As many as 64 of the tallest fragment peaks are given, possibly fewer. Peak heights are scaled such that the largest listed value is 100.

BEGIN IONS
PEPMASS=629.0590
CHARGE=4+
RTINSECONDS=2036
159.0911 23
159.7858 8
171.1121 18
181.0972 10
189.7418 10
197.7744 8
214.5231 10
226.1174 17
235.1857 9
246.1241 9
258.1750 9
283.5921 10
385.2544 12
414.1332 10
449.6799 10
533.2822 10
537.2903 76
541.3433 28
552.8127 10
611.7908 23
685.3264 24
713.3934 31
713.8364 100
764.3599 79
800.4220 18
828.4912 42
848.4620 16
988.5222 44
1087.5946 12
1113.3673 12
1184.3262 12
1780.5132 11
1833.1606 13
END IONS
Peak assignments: y10++ at 611.7908 | y11++ at 685.3264 | y12++ at 713.8364 | y13++ at 764.3599 | b6 at 713.3934 | b7 at 800.4220 | immonium W at 159.0911
Leading candidate: QRTVVESWTGFSERPTYENAR
Confidence: probable, 90%
Modifications: none
Error: -1.0 ppm
Share of listed intensity explained: 40%
Protein: ATP synthase gamma chain (atpG, A0R201)
Location: 131-151
Species: Mycolicibacterium smegmatis
Precursor neutral mass: 2512.207 Da

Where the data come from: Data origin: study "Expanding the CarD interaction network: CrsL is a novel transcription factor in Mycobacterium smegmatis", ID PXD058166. Sample source (organism): Mycolicibacterium smegmatis. Sample conditions: material: cells; genotype: wild type (untagged); time: stationary phase (24 h); medium: Middlebrook 7H9 with 0.2% glycerol and 0.05% Tween 80; extract: anti-FLAG immunoprecipitation eluate. Protease used: trypsin. Mass spectrometer Orbitrap Fusion Lumos, fragmentation HCD.